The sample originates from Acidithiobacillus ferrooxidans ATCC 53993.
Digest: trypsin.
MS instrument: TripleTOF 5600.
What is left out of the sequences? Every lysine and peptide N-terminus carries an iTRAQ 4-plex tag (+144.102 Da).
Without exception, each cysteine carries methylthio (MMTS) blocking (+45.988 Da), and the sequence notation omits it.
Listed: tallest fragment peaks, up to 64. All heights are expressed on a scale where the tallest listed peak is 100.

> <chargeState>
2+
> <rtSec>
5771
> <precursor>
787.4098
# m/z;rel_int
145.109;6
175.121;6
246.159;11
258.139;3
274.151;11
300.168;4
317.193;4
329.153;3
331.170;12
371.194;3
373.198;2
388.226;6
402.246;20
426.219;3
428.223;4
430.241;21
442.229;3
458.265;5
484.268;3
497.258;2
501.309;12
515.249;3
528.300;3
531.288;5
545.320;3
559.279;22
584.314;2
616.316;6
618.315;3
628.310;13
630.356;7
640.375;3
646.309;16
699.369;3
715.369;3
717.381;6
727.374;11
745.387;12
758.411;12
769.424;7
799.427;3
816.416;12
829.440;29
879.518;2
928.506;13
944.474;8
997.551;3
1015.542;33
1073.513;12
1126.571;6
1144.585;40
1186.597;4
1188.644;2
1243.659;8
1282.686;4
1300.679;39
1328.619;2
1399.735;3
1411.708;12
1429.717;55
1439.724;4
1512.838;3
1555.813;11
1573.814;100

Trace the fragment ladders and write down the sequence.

The precursor m/z of 787.4098 at charge 2+ translates to a neutral mass of 1572.805 Da.

Series: y; read from: C-terminus; start: water plus a proton (19.018):
y1 175.121: +156.103 = R
y2 246.159: +71.038 = A
y3 317.193: +71.034 = A
y4 388.226: +71.033 = A
y5 501.309: +113.083 = L/I
y6 630.356: +129.047 = E
y7 758.411: +128.055 = Q
y8 829.440: +71.029 = A
y9 928.506: +99.066 = V
y10 1015.542: +87.036 = S
y11 1144.585: +129.043 = E
y12 1243.659: +99.074 = V
y13 1300.679: +57.020 = G
Subtract the last y ion from the whole peptide (MH+): 273.13 = E with the terminal +144.10

Beginning at a proton (1.007), read the b ions from the N-terminus:
b1 274.151: +273.144 = E with the terminal +144.10
b2 331.170: +57.019 = G
b3 430.241: +99.071 = V
b4 559.279: +129.038 = E
b5 646.309: +87.030 = S
b6 745.387: +99.078 = V
b7 816.416: +71.029 = A
b8 944.474: +128.058 = Q
b9 1073.513: +129.039 = E
b10 1186.597: +113.084 = L/I

The matched peptide reads EGVESVAQELAAAR and has a calculated mass of 1572.823 Da. The steps do not tell L from I, so the letters chosen there are not shown by the ladders.

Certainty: very strong
Assigned peaks: cleaved tag = 145.11 | y(1) = 175.12 | y(2) = 246.16 | b(1) = 274.15 | y(3)-NH3 = 300.17 | y(3) = 317.19 | b(2) = 331.17 | y(7)-NH3++ = 371.19 | y(4) = 388.23 | a(3) = 402.25 | b(3) = 430.24 | internal AQEL = 442.23 | y(5) = 501.31 | a(4) = 531.29 | b(4) = 559.28 | a(5) = 618.32 | b(5)-H2O = 628.31 | y(6) = 630.36 | b(5) = 646.31 | a(6) = 717.38 | b(6)-H2O = 727.37 | b(6) = 745.39 | y(7) = 758.41 | b(7) = 816.42 | y(8) = 829.44 | y(9) = 928.51 | b(8) = 944.47 | y(10)-H2O = 997.55 | y(10) = 1015.54 | b(9) = 1073.51 | y(11)-H2O = 1126.57 | y(11) = 1144.59 | b(10) = 1186.60 | y(12) = 1243.66 | y(13)-H2O = 1282.69 | y(13) = 1300.68 | b(13) = 1399.74 | prec = 1573.81